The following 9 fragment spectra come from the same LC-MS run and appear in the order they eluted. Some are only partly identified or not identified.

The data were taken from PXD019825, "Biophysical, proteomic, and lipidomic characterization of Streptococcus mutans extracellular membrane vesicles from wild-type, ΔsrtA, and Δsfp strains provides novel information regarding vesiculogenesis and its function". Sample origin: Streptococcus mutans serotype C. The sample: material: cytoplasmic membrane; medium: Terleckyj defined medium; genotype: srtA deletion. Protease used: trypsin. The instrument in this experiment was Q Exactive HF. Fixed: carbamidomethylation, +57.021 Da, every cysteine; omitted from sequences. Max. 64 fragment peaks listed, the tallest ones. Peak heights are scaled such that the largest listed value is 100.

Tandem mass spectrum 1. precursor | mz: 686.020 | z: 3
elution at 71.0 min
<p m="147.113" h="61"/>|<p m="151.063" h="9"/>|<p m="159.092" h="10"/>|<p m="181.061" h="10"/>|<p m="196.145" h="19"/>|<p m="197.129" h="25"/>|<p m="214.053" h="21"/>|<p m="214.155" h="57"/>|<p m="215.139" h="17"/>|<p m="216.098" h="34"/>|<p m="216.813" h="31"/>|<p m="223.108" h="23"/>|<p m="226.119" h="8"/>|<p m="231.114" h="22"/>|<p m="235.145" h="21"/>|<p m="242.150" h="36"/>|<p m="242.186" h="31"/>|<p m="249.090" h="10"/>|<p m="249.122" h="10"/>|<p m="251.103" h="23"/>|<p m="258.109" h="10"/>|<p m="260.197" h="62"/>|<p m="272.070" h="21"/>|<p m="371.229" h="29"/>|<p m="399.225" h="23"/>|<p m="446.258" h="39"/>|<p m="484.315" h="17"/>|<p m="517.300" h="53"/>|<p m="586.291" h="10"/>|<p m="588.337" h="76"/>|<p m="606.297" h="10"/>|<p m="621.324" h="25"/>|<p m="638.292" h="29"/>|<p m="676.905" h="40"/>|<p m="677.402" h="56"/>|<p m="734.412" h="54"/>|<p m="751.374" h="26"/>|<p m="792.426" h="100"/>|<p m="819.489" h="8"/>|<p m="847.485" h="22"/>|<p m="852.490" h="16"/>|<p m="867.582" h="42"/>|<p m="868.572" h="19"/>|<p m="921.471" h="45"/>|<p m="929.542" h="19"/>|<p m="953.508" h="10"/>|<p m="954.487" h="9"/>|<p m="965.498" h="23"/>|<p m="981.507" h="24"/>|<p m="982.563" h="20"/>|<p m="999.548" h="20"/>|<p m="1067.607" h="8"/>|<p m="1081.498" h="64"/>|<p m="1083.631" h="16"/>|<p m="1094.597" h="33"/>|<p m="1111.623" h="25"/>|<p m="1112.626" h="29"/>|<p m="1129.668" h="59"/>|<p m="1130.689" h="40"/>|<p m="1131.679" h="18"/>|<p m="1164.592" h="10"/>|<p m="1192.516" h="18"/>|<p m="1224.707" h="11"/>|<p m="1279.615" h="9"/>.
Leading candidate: LKEISYIQCEGFAAGELK
Confidence: near certain
Interpreted peaks: y1 = 147.11 | y2 = 260.20 | y4 = 446.26 | y5 = 517.30 | y6 = 588.34 | y8 = 792.43 | y9 = 921.47 | y10 = 1081.50 | b2 = 242.19 | b3 = 371.23 | b4 = 484.32 | b6 = 734.41 | b7 = 847.49 | y11-NH3 = 1192.52 | int(AGE) = 258.11

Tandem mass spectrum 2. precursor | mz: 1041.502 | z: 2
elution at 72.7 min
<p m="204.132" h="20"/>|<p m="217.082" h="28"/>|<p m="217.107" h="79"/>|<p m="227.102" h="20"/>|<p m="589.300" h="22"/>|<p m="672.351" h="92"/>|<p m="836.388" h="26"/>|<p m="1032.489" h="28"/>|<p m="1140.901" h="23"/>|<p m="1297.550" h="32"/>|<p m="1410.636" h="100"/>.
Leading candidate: RVFADYTGEEELPELEGK
Confidence: toss-up
Interpreted peaks: y2 = 204.13 | y6 = 672.35 | b5 = 589.30 | b11 = 1297.55 | b12 = 1410.64 | b7-NH3 = 836.39 | precursor-H2O++ = 1032.49 | int(PE) = 227.10

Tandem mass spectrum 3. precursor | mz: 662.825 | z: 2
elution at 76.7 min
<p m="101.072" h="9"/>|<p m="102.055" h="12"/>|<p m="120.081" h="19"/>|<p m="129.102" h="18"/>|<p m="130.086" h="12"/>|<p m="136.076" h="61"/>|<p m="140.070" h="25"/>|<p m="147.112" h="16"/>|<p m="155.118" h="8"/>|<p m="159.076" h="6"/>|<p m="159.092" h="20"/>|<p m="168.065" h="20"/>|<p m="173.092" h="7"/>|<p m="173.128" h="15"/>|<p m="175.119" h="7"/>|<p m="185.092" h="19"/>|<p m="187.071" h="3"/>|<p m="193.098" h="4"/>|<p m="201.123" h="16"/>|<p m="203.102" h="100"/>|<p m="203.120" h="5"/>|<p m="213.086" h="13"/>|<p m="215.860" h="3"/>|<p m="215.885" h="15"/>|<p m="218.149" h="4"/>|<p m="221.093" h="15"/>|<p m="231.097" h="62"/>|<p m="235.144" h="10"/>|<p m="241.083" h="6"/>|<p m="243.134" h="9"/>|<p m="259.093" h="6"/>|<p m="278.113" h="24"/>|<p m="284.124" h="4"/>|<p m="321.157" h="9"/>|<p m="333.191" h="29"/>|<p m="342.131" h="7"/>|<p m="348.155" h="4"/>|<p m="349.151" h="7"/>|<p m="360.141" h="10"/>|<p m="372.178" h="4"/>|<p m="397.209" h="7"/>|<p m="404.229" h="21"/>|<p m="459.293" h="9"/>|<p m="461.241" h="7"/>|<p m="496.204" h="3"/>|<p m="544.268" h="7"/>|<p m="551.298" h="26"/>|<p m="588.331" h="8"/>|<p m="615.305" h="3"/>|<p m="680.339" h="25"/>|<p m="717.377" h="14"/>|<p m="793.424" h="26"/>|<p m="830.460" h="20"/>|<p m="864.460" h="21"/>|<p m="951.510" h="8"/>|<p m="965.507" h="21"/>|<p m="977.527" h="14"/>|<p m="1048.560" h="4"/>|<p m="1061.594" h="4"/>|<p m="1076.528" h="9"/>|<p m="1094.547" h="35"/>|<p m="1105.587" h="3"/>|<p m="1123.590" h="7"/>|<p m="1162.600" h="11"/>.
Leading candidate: TEETALEFAWK
Confidence: near certain
Interpreted peaks: y1 = 147.11 | y2 = 333.19 | y3 = 404.23 | y4 = 551.30 | y5 = 680.34 | y6 = 793.42 | y7 = 864.46 | y8 = 965.51 | y9 = 1094.55 | b2 = 231.10 | b3 = 360.14 | y1-H2O = 129.10 | y1-NH3 = 130.09 | b2-H2O = 213.09 | b3-H2O = 342.13 | a2 = 203.10 | int(TA) = 173.09 | int(EE-H2O) = 241.08 | int(LE) = 243.13 | int(EE) = 259.09 | int(EFA) = 348.16 | int(ALEF) = 461.24 | imm(E) = 102.06 | imm(F) = 120.08 | imm(W) = 159.09
Likely also present: YGGAFLEELQAK/2 at m/z 663.34, with y2 = 218.15 | b2 = 221.09 | b3 = 278.11 | b4 = 349.15 | y4 = 459.29 | y5 = 588.33 | y6 = 717.38 | y7 = 830.46 | y8 = 977.53 | y9 = 1048.56 | y10 = 1105.59 | y11 = 1162.60

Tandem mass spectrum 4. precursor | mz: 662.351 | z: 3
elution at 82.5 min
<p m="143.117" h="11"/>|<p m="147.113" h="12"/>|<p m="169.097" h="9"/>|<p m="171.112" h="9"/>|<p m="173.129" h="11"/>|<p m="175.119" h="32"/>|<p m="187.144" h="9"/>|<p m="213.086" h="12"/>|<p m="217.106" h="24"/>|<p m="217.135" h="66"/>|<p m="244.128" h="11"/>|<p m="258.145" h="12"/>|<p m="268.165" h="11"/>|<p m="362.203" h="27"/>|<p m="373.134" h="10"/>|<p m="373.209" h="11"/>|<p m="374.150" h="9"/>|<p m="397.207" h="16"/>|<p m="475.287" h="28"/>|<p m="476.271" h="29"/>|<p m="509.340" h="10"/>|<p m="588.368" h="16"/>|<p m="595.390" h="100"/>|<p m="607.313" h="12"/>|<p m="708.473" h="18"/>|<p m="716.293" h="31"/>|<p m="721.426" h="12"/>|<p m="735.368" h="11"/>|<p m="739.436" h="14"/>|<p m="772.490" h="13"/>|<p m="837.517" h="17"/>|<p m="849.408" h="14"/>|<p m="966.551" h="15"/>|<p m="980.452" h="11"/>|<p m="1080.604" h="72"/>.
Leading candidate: no peptide assigned

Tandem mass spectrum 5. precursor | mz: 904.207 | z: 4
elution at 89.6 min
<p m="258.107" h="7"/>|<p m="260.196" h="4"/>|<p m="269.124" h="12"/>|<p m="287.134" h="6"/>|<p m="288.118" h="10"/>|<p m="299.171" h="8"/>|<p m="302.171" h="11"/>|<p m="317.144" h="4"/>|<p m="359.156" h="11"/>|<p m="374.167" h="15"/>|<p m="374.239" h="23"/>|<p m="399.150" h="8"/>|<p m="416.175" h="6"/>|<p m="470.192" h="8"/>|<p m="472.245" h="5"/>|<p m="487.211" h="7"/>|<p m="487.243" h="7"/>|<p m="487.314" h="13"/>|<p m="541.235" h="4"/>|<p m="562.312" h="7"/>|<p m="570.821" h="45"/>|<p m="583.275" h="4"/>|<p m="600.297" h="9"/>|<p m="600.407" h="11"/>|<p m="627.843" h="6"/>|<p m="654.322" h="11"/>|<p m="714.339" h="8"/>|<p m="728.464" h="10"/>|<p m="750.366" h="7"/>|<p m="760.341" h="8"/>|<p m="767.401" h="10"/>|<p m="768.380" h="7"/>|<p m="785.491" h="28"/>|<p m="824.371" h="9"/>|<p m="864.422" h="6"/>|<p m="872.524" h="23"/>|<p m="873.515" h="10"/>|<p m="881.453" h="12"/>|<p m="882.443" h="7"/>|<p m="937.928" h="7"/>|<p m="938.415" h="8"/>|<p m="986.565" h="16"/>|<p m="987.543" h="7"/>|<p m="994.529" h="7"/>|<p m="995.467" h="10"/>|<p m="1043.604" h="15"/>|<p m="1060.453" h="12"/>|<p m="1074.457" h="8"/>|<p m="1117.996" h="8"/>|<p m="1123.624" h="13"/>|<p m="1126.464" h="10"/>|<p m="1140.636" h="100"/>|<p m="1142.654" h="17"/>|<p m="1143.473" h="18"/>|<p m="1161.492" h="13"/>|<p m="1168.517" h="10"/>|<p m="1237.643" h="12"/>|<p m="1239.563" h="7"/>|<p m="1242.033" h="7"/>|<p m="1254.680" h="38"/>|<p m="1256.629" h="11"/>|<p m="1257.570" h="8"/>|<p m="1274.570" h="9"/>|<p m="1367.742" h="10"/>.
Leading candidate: TVTSQNENGETISTNAIQTDAAINPGNSGGALINIK
Confidence: very likely
Interpreted peaks: y2 = 260.20 | y3 = 374.24 | y5 = 600.41 | y7 = 728.46 | y8 = 785.49 | y9 = 872.52 | y10 = 986.57 | y12 = 1140.64 | y12++ = 570.82 | y13 = 1254.68 | y13++ = 627.84 | y14 = 1367.74 | b3 = 302.17 | b7 = 760.34 | b10 = 1060.45 | b11 = 1161.49 | b12 = 1274.57 | y12-NH3 = 1123.62 | y12-NH3++ = 562.31 | y13-NH3 = 1237.64 | b11-H2O = 1143.47 | b12-NH3 = 1257.57 | int(DAA) = 258.11 | int(NPG) = 269.12 | int(TNA) = 287.13 | int(GET) = 288.12 | int(NAI) = 299.17 | int(TSQ) = 317.14 | int(TDAA) = 359.16 | int(STNA) = 374.17 | int(QTDA) = 416.18

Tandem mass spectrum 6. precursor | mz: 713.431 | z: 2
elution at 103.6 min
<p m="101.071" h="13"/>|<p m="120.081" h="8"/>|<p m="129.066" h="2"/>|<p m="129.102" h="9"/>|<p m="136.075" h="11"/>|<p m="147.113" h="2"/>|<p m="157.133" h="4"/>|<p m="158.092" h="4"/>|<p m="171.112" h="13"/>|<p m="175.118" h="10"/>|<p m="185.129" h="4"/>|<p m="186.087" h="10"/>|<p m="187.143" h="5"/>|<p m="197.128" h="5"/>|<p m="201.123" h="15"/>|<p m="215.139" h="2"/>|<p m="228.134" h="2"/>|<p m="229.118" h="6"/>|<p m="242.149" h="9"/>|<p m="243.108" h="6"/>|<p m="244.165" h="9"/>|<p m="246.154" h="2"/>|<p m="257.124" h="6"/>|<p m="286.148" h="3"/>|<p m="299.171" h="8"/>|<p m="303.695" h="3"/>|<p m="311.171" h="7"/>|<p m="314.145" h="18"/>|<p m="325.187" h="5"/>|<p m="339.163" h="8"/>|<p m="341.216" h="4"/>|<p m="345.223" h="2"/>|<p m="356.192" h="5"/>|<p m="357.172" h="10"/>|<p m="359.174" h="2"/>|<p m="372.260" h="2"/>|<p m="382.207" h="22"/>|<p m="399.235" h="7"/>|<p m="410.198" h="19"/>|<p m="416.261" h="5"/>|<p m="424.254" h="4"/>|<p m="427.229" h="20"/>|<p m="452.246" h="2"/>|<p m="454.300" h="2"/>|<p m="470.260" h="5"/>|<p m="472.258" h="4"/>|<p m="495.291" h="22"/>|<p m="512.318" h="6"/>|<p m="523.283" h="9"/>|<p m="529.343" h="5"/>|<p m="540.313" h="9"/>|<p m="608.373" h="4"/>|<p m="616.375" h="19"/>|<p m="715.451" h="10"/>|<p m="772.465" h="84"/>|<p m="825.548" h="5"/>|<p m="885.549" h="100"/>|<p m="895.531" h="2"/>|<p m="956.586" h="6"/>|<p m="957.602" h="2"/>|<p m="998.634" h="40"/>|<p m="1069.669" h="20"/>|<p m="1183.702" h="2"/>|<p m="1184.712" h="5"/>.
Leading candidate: DLQLMINLLKPK
Confidence: very likely
Interpreted peaks: y1 = 147.11 | y2 = 244.17 | y3 = 372.26 | y7 = 825.55 | y8 = 956.59 | y9 = 1069.67 | b2 = 229.12 | b3 = 357.17 | b4 = 470.26 | y1-H2O = 129.10 | b3-H2O = 339.16 | b4-H2O = 452.25 | a2 = 201.12 | imm(Q) = 101.07
Likely also present: LGANAILGVSIAVAR/2 at m/z 712.93, with b2 = 171.11 | y1 = 175.12 | b3 = 242.15 | y2 = 246.15 | y3 = 345.22 | b4 = 356.19 | y4 = 416.26 | b5 = 427.23 | y5 = 529.34 | b6 = 540.31 | y6 = 616.38 | y8 = 772.47 | y9 = 885.55 | y10 = 998.63

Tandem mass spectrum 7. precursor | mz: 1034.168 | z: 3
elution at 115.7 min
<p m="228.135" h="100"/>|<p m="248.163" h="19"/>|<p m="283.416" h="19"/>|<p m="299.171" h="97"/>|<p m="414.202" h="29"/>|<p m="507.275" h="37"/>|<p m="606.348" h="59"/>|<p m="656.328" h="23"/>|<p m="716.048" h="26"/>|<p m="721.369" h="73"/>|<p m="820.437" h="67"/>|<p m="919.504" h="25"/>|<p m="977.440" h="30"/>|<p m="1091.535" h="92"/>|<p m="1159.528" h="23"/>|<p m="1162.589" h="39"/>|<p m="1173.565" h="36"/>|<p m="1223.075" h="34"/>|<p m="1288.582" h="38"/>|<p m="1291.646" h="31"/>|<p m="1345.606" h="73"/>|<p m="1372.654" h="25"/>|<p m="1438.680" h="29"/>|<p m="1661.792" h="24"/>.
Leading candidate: unknown

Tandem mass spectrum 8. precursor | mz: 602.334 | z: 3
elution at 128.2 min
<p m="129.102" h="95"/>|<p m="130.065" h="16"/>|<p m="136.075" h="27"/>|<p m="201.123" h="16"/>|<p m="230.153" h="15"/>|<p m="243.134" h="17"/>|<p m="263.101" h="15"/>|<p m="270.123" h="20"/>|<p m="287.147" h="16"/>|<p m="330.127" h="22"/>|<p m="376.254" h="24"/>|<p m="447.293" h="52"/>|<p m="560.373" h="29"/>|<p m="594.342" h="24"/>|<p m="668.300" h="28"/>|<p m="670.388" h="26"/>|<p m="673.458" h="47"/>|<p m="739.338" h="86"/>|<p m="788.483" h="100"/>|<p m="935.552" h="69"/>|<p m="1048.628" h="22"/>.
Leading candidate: QWLEEALFDLLATKK
Confidence: near certain
Interpreted peaks: y3 = 376.25 | y4 = 447.29 | y5 = 560.37 | y6 = 673.46 | y7 = 788.48 | y8 = 935.55 | y9 = 1048.63 | y1-H2O = 129.10 | b5-H2O = 668.30 | b6-H2O = 739.34 | a2 = 287.15 | int(LE) = 243.13 | int(FD) = 263.10 | int(EEA) = 330.13

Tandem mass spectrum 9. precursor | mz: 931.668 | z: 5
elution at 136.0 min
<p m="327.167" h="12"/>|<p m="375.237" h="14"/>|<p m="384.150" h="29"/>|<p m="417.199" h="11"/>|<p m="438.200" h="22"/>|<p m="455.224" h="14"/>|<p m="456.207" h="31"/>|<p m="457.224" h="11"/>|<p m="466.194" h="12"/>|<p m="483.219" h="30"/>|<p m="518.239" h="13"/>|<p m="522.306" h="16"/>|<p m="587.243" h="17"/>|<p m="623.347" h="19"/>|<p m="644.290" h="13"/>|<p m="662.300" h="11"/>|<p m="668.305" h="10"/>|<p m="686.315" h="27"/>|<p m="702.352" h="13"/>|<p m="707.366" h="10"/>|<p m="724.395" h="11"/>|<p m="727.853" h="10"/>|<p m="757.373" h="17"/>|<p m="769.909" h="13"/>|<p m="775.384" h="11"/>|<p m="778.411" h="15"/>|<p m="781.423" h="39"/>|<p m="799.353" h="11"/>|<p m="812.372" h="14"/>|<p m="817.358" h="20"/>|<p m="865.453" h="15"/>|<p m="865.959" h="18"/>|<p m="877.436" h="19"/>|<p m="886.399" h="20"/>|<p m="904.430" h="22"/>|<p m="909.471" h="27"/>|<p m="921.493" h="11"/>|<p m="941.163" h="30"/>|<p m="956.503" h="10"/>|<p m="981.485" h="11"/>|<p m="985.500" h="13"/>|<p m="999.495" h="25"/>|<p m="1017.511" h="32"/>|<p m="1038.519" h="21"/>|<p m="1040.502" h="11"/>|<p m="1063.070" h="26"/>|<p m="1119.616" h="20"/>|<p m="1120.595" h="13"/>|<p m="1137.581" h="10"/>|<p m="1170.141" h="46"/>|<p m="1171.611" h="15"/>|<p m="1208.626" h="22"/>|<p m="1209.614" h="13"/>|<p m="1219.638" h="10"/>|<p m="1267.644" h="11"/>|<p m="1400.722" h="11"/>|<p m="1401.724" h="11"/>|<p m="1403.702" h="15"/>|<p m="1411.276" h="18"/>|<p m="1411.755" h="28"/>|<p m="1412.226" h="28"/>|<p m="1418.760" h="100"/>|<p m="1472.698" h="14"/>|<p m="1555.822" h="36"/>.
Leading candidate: unknown